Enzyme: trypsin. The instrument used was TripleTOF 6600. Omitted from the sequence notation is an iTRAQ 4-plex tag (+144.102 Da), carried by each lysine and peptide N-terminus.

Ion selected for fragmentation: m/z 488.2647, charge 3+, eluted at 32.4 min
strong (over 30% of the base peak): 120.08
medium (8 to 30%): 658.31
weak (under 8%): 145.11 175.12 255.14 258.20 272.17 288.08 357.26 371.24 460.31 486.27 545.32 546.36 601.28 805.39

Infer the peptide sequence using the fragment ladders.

With m/z 488.2647 and charge 3+, the precursor has a neutral mass of 1461.772 Da.

Beginning at water plus a proton (19.018), read the y ions from the C-terminus:
y1 175.12: +156.10 = R
y2 272.17: +97.05 = P
y3 371.24: +99.07 = V
y4 486.27: +115.03 = D
y5 601.28: +115.01 = D
y6 658.31: +57.03 = G
y7 805.39: +147.08 = F
From the last y ion to the whole peptide (MH+): 657.39 = unidentified residues

b ions in order from the N-terminus, measured from a proton (1.007):
b1 258.20: +257.19 = L/I with the terminal +144.10
b2 357.26: +99.06 = V
b4 545.32: +188.06 = tentatively G + M, or S + T, order unknown

Joining the ladders at b 545.32 and y 805.39: 113.08 = L/I

The steps fix LV<188.06>LFGDDVPR, where a mass stands for residues that they leave open. Leu and Ile weigh the same, so both are written L.

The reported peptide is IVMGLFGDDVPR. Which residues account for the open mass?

- MG: calculated 188.062, observed 188.06
Peptide mass: 1461.777 Da (calculated).

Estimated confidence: very strong
Fragment ions: y1 = 175.12 | y2 = 272.17 | y3 = 371.24 | y4 = 486.27 | y5 = 601.28 | y6 = 658.31 | y7 = 805.39 | b1 = 258.20 | b2 = 357.26 | b4 = 545.32 | y2-NH3 = 255.14 | a3 = 460.31 | immonium F = 120.08 | whole tag = 145.11